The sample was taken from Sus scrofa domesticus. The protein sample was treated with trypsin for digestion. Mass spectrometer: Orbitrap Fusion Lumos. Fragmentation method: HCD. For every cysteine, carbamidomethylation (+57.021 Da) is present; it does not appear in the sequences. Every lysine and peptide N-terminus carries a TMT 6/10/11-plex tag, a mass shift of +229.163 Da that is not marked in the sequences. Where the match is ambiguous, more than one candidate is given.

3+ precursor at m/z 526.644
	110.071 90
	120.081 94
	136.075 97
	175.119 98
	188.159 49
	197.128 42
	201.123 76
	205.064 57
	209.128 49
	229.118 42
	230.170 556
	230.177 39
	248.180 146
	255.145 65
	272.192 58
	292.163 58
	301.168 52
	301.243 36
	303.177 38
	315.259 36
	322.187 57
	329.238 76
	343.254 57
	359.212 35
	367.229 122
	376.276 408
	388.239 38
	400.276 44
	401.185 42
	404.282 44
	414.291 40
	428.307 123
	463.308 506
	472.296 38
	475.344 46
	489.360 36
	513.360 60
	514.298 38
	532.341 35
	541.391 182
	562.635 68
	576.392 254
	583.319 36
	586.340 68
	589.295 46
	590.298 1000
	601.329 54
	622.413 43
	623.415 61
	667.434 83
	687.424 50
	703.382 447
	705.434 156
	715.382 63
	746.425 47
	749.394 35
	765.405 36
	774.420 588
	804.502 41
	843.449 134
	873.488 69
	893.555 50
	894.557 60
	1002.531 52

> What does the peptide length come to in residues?
Peptide length = 11 residues.

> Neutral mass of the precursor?
1576.910 Da = 3 × (m/z − 1.00728).

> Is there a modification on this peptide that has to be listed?
Modifications to report: none.

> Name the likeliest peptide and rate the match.
SASDIAVELSK
ID confidence: 99%

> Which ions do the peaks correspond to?
m/z 201.123: int. LS
m/z 229.118: int. DI
m/z 230.170: tag ion
m/z 376.276: y1
m/z 388.239: b2
m/z 463.308: y2
m/z 576.392: y3
m/z 590.298: b4
m/z 687.424: y4-H2O
m/z 703.382: b5
m/z 705.434: y4
m/z 746.425: a6
m/z 774.420: b6
m/z 804.502: y5
m/z 873.488: b7
m/z 1002.531: b8

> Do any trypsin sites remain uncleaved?
No.